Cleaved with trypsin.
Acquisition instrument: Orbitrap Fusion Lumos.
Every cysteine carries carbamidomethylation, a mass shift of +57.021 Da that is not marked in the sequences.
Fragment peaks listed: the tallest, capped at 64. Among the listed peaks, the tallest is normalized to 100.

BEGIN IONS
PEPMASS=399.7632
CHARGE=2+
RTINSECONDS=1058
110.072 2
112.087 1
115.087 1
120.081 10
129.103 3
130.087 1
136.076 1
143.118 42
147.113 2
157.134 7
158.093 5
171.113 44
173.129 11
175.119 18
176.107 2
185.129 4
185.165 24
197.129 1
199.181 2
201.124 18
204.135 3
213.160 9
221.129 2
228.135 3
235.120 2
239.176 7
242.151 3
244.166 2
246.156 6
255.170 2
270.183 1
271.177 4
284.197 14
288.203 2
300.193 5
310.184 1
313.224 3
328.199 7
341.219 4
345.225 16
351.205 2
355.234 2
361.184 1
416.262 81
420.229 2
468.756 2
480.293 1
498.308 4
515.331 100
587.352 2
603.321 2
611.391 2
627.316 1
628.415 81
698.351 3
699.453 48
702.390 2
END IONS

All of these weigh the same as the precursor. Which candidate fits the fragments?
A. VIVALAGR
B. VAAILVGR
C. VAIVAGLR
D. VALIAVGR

Answer: C

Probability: 0.99
Labelled peaks: 112.087 (immonium R-NH3), 143.118 (a2), 157.134 (AI-CO internal), 158.093 (y1-NH3), 171.113 (b2), 175.119 (y1), 185.129 (AI internal), 185.165 (IV-CO internal), 213.160 (IV internal), 228.135 (VAG internal), 242.151 (AGL internal), 271.177 (y2-NH3), 284.197 (b3), 288.203 (y2), 328.199 (y3-NH3), 341.219 (IVAG internal), 345.225 (y3), 355.234 (AIVA internal), 416.262 (y4), 498.308 (y5-NH3), 515.331 (y5), 611.391 (y6-NH3), 628.415 (y6), 699.453 (y7)